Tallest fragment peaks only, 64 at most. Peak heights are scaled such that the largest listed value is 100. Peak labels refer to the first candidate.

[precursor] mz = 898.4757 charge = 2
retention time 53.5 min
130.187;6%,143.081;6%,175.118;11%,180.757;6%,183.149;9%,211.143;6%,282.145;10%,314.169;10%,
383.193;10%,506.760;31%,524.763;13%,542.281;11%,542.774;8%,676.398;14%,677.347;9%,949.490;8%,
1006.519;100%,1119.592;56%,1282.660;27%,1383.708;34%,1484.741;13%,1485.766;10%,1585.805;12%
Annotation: y10 at 1006.519, y11 at 1119.592, y13 at 1383.708, y12 at 1282.660, y6 at 676.398, y14 at 1484.741, y15 at 1585.805, y1 at 175.118, a2 at 183.149, b6 at 677.347, y9 at 949.490, b2 at 211.143
Putative peptide: LPTTTYIGGTDSTLSLR
P(correct): 99%
Chemical formula: C78H130N20O28
Explained intensity: 71%
Order not shown by the fragments: L1-P2, G9-D11, S12-L16

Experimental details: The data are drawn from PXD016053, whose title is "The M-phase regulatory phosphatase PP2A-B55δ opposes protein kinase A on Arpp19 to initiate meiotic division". The sample under study is from Xenopus laevis. The digestion used trypsin. Analysis was carried out on Q Exactive Plus.